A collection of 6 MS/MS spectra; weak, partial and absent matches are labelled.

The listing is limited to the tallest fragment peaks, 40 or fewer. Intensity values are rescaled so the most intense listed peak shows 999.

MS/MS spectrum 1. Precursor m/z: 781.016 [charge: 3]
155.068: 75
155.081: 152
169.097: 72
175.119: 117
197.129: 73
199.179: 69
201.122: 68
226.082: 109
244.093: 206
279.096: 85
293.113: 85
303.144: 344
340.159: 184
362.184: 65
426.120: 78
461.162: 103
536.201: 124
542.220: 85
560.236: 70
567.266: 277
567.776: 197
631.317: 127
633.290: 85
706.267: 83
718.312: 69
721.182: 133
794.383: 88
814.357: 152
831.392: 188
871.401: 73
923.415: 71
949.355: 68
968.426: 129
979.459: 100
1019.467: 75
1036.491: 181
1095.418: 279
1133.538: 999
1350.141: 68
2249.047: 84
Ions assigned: 303.144 (y2 +HF), 631.317 (y5 +TNL), 794.383 (y6 +Y), 979.459 (y8 +GQ), 1036.491 (y9 +G), 1133.538 (y10 +P), 567.266 (y10++), 461.162 (b5), 560.236 (b6 +V), 1095.418 (b10), 1019.467 (y9-NH3), 542.220 (b6-H2O), 706.267 (b7-NH3), 949.355 (b9-NH3), 155.081 (internal-PG), 226.082 (internal-EN-H2O), 244.093 (internal-EN), 293.113 (internal-YE), 340.159 (internal-PGGQ), 536.201 (internal-YENE)
Match: SGNSDVYENEIPGGQYTNLHF (confidence 90%)

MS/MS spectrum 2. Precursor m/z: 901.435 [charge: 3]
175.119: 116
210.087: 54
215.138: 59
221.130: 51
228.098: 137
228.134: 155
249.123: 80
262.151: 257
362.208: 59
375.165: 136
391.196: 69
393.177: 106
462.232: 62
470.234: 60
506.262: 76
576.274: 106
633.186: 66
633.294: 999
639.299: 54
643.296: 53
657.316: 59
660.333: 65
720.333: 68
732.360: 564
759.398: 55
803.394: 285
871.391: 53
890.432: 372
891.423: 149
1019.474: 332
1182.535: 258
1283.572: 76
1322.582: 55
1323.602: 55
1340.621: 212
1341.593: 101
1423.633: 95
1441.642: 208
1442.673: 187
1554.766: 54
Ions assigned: 175.119 (y1 +R), 1340.621 (y13), 462.232 (b4), 576.274 (b6 +GG), 891.423 (b9 +FAP), 1323.602 (y13-NH3)
Match: NFTVGGFAPMSPRISSPM(ox)HPSAGGQR (confidence 30%); or NFTVGGFAPM(ox)SPRISSPMHPSAGGQR (confidence 10%)

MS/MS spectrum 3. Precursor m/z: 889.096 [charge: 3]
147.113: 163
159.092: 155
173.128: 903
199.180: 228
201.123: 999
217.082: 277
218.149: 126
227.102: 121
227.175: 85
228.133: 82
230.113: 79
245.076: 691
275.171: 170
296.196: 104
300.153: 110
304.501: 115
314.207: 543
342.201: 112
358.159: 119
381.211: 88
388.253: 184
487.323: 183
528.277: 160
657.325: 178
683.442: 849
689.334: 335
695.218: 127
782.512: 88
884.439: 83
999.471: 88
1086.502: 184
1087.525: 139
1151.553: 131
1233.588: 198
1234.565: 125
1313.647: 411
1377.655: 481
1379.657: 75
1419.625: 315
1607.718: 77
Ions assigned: 147.113 (y1 +K), 218.149 (y2 +A), 275.171 (y3 +G), 388.253 (y4 +L), 487.323 (y5 +V), 683.442 (y7 +PV), 782.512 (y8 +V), 1151.553 (y10 +C[+119.0041]M[+15.9949]), 1377.655 (y12 +PE), 689.334 (y12++), 201.123 (b2 +SI), 314.207 (b3 +L), 296.196 (b3-H2O), 173.128 (a2), 199.180 (internal-IL-CO), 217.082 (internal-ES), 227.102 (internal-EP), 227.175 (internal-IL), 230.113 (internal-TQ), 245.076 (internal-DE), 342.201 (internal-LID), 358.159 (internal-IDE), 695.218 (internal-PEC[+119.0041]M[+15.9949]V)
Match: SILIDESTQATEPEC[+119.0041]M[+15.9949]VPVVLGAK (confidence 40%)

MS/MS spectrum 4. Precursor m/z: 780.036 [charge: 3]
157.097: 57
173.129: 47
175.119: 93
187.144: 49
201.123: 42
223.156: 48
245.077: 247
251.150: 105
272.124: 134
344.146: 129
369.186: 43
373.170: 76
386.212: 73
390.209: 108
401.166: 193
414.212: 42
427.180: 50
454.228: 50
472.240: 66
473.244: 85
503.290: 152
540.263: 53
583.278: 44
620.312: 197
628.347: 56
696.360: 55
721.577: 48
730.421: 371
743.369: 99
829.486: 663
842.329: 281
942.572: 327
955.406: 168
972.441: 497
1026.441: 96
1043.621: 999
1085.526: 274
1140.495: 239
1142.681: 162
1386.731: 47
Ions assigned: 175.119 (y1 +R), 386.212 (y3 +PN), 473.244 (y4 +S), 620.312 (y5 +F), 842.329 (y6 +C[+119.0041]), 955.406 (y7 +L), 1026.441 (y8 +A), 1140.495 (y9 +N), 251.150 (b2 +HL), 414.212 (b3 +Y), 628.347 (b5 +TL), 743.369 (b6 +D), 972.441 (b9 +GGD), 1085.526 (b10 +I), 369.186 (y3-NH3), 223.156 (a2)
Match: HLYTLDGGDIINALC[+119.0041]FSPNR (confidence 40%)

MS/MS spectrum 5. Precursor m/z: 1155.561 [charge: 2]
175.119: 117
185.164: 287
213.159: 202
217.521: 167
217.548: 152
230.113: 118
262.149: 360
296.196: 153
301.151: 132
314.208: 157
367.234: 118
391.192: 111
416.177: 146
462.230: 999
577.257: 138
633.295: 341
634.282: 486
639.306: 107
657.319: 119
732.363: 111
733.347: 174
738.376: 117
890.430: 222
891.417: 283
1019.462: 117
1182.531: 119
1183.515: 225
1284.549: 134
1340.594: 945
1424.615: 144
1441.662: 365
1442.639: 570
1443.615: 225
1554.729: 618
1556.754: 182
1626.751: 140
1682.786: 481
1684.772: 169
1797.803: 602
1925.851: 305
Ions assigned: 175.119 (y1 +R), 391.192 (y3 +SE), 462.230 (y4 +A), 577.257 (y5 +D), 1183.515 (y9), 1424.615 (y12 +GSP)
Match: AARQAFQIGSPW(diox)RTMDASER (confidence 25%); or AARQAFQIGSPWRTM(diox)DASER (confidence 10%)

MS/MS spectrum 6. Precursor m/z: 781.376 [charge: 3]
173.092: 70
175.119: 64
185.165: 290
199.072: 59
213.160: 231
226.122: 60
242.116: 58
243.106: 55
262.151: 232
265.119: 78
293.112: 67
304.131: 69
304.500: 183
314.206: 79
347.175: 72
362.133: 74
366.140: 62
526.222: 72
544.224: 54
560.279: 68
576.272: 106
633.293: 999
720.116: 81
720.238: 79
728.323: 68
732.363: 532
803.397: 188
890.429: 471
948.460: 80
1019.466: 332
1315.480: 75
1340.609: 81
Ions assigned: no assignments
Match: unidentified

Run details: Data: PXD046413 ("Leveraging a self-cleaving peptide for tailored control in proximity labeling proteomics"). The biological material was derived from Homo sapiens. The protein sample was treated with trypsin for digestion. MS instrument: Q Exactive HF. Fragment m/z values are singly charged equivalents where a charge could be assigned, and as recorded otherwise.